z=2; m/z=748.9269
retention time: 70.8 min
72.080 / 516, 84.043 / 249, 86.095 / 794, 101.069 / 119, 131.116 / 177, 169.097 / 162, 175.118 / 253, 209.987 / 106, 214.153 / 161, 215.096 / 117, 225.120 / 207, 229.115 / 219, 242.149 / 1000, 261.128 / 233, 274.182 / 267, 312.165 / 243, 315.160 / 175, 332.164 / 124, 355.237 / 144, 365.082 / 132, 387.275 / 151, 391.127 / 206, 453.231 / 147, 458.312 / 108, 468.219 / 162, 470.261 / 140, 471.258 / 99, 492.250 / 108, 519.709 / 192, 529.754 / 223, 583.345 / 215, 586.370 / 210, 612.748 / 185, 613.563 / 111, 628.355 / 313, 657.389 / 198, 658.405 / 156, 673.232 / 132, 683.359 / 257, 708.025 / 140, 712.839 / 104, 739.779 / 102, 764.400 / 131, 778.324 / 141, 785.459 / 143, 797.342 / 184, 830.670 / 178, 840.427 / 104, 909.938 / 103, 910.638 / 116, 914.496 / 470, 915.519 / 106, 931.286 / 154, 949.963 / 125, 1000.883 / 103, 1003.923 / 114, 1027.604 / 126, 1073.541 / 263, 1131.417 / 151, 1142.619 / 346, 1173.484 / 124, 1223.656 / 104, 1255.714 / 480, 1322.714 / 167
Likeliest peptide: IQLDIEQAQALVR (very high)
Elemental formula: C65H113N19O21 | Monoisotopic mass: 1495.8358 Da | Precursor error: +2.3 ppm | Matched intensity: 52% | Neutral mass: 1495.839 Da | Order taken from the database: I1-Q2, Q7-A8
Identified fragments: [(72.080, "imm V"), (84.043, "imm E-H2O"), (86.095, "imm L/I"), (175.118, "y_1"), (214.153, "a_2"), (225.120, "b_2-NH3"), (242.149, "b_2"), (274.182, "y_2"), (355.237, "b_3"), (387.275, "y_3"), (453.231, "b_4-NH3"), (458.312, "y_4"), (470.261, "b_4"), (583.345, "b_5"), (586.370, "y_5"), (628.355, "y_11++"), (785.459, "y_7"), (914.496, "y_8"), (1027.604, "y_9"), (1142.619, "y_10"), (1223.656, "b_11"), (1255.714, "y_11"), (1322.714, "b_12")]

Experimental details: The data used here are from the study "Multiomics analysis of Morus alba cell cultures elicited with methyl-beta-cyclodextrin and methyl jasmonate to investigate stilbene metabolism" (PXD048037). Biological source: Morus alba. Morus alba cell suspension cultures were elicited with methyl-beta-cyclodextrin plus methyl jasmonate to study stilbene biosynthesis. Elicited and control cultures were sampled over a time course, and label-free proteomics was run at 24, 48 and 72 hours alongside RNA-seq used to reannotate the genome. Conditions of this sample: material: suspension culture cells; extract: total protein, phenol extraction, tryptic digest; time: 48 h. Protease used: trypsin. The instrument in this experiment was 6550 iFunnel Q-TOF LC/MS; ions were fragmented by CID.